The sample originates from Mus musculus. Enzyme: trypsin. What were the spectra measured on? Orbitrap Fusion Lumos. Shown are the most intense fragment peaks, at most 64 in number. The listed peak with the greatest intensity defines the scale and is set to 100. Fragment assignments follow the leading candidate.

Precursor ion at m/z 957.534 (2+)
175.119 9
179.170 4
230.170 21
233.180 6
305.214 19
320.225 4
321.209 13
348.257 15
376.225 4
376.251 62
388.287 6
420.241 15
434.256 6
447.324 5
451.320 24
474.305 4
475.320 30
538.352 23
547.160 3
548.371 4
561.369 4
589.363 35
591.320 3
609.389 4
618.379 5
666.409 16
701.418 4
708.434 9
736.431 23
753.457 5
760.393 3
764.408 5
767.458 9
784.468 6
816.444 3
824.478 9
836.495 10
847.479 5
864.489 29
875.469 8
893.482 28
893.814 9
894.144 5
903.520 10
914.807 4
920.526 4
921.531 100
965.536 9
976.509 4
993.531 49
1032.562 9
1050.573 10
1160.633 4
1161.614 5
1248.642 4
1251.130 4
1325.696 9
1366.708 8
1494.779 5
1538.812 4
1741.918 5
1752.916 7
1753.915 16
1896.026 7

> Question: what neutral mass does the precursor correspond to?
The calculation (m/z − 1.00728) × 2 returns 1913.053 Da.

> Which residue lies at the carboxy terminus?
K, lysine.

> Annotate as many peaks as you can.
305.21 is whole tag, 348.26 is a1, 376.25 is b1, 447.32 is a2, 451.32 is y1, 475.32 is b2, 538.35 is y2, 561.37 is a3, 589.36 is b3, 609.39 is y3, 666.41 is y4, 708.43 is a4, 736.43 is b4, 767.46 is y5, 824.48 is y6, 836.50 is a5, 864.49 is b5, 903.52 is y7-H2O, 921.53 is y7, 965.54 is a6, 976.51 is b6-NH3, 993.53 is b6, 1032.56 is y8-H2O, 1050.57 is y8, 1161.61 is y9-NH3, 1248.64 is b9, 1325.70 is y10, 1538.81 is y12

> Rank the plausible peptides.
1. [TMTpro]-AVNFQEPGTGASK[TMTpro]: 0.99

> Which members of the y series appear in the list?
y1, y2, y3, y4, y5, y6, y7, y8, y10 and y12.

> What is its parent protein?
Coiled-coil domain-containing protein 160 (Ccdc160, Q3UYG1), residues 185 to 197.